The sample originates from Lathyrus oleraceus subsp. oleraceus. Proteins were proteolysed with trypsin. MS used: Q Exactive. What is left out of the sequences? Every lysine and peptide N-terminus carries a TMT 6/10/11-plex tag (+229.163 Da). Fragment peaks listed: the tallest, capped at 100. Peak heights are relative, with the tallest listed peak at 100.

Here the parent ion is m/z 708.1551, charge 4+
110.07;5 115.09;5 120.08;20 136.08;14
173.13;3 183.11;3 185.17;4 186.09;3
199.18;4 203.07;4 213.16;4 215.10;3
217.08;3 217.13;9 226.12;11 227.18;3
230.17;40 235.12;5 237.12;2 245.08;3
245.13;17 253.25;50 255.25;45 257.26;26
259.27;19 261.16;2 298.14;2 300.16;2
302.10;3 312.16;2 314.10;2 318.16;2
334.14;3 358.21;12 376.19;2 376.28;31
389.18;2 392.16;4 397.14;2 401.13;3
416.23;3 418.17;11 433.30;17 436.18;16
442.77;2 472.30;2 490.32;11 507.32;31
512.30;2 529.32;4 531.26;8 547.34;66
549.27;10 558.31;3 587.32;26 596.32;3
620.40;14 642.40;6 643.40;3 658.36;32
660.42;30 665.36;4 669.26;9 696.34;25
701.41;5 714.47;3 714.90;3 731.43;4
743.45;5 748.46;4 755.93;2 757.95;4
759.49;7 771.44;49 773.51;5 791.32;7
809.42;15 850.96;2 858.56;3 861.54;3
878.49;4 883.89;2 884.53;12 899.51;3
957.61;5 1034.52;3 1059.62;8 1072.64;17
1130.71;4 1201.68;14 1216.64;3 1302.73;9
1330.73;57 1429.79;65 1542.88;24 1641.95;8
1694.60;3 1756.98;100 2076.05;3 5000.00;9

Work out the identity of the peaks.
376.28 -> y1+ +K, 490.32 -> y2+ +N, 547.34 -> y3+ +G, 660.42 -> y4+ +L, 773.51 -> y5+ +I, 1130.71 -> y8+ +PFL, 472.30 -> b2+ +EL, 587.32 -> b3+ +D, 658.36 -> b4+ +A, 771.44 -> b5+ +L, 884.53 -> b6+ +L, 643.40 -> y4-NH3+, 743.45 -> a5+, 300.16 -> internal LDA, 358.21 -> internal PFL, 120.08 -> immonium F, 230.17 -> whole tag

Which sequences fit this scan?
#1 ELDALLSDESLANVPFLILGNK (prob. 99%)

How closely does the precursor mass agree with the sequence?
theoretical_mz=708.1558; error=-1.0 ppm.

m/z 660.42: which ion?
m/z 660.42: y4+, the last 4 residues (LGNK), charge 1+.

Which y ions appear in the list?
y1, y2, y3, y4, y5 and y8.